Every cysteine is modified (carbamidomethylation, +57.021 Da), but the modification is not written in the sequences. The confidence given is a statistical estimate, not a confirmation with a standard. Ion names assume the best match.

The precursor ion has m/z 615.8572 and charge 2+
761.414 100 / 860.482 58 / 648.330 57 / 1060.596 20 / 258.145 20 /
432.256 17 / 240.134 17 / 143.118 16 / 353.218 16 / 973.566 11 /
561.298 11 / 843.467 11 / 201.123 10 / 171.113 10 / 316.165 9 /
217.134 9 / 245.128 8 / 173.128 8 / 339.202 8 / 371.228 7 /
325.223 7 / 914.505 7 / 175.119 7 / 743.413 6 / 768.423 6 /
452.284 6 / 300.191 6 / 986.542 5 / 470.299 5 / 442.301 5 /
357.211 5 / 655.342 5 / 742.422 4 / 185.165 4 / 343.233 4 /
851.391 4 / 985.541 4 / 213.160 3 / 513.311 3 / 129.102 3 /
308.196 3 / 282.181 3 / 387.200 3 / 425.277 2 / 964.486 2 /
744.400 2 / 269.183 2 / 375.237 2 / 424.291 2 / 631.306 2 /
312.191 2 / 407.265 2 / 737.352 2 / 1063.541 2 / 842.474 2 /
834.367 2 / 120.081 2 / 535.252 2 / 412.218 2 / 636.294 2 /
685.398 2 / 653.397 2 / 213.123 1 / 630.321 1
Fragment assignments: 175.119: y1 +R; 375.237: y3 +SL; 432.256: y4 +G; 561.298: y5 +E; 648.330: y6 +S; 761.414: y7 +L; 860.482: y8 +V; 973.566: y9 +L; 1060.596: y10 +S; 171.113: b2 +GL; 258.145: b3 +S; 371.228: b4 +L; 470.299: b5 +V; 630.321: y6-H2O; 631.306: y6-NH3; 842.474: y8-H2O; 240.134: b3-H2O; 353.218: b4-H2O; 452.284: b5-H2O; 143.118: a2; 343.233: a4; 442.301: a5; 173.128: internal LS-CO; 185.165: internal LV-CO; 201.123: internal LS; 213.160: internal LV; 282.181: internal SLV-H2O; 300.191: internal SLV
Call: GLSLVLSEGSLR
Posterior probability: 99%
Formula: C53H95N15O18
Error: +1.5 ppm
Intensity explained: 75%
Measured neutral mass: 1229.700 Da
Order taken from the database: G1-L2, S10-L11

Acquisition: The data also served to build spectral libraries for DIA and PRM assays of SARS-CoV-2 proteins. Peptides were produced with trypsin as the protease. Mass spectrometer: Orbitrap Fusion Lumos.